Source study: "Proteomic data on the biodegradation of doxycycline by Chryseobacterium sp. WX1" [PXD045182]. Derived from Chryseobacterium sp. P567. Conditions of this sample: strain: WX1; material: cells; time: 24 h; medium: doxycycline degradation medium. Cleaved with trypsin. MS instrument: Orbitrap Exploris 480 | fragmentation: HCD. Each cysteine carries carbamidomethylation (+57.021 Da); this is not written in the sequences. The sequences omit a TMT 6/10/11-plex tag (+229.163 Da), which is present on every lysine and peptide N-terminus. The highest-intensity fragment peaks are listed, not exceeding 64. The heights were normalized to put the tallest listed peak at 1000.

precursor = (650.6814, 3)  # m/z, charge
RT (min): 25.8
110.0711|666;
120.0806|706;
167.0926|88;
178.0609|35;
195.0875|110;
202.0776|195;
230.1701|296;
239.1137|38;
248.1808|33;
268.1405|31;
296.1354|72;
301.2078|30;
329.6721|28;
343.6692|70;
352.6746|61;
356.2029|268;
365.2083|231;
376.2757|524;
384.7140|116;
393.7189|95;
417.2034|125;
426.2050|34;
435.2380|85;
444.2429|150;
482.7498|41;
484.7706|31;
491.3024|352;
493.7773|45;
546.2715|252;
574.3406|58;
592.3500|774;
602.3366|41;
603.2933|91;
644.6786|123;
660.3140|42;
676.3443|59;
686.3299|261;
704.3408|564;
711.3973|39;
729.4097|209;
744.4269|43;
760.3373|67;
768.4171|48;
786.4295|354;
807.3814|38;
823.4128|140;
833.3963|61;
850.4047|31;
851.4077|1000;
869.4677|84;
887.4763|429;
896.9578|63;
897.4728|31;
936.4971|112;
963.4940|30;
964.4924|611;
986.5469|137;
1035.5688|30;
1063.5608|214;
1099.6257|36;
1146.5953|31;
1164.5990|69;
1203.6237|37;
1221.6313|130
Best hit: SNDGTFLVTGHTDK
How sure: 99%
Alternative assignments: none in contention
PTMs: only the fixed ones
Monoisotopic mass: 1949.0260 Da
Precursor error: -1.9 ppm
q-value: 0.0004
Protein: OmpA family protein (EU348_11990, A0A411DNB2)
Precursor neutral mass: 1949.022 Da
Cleavage: one end was not made by the enzyme
Residues the ladder does not order: S1-D3
Peaks accounted for: b6 at 851.4077; y3 at 592.3500; F immonium at 120.0806; H immonium at 110.0711; b7 at 964.4924; b5 at 704.3408; y1 at 376.2757; y6 at 887.4763; y5 at 786.4295; y2 at 491.3024; cleaved tag at 230.1701; y4-H2O++ at 356.2029; b5-H2O at 686.3299; b3 at 546.2715; y4++ at 365.2083; b8 at 1063.5608; y4 at 729.4097; y6++ at 444.2429; a6 at 823.4128; y7 at 986.5469; b10 at 1221.6313; parent-H2O+++ at 644.6786; y5-H2O++ at 384.7140; a7 at 936.4971; internal GH at 195.0875; y5++ at 393.7189; b4 at 603.2933; internal GH-CO at 167.0926; y6-H2O++ at 435.2380; y6-H2O at 869.4677; internal TGH at 296.1354; b9 at 1164.5990; b6-H2O at 833.3963; a5 at 676.3443; y3-H2O at 574.3406; y5-H2O at 768.4171; y7++ at 493.7773; y4-H2O at 711.3973; internal HT at 239.1137; b10-H2O at 1203.6237; y8 at 1099.6257; b9-H2O at 1146.5953; y7-H2O++ at 484.7706; a8 at 1035.5688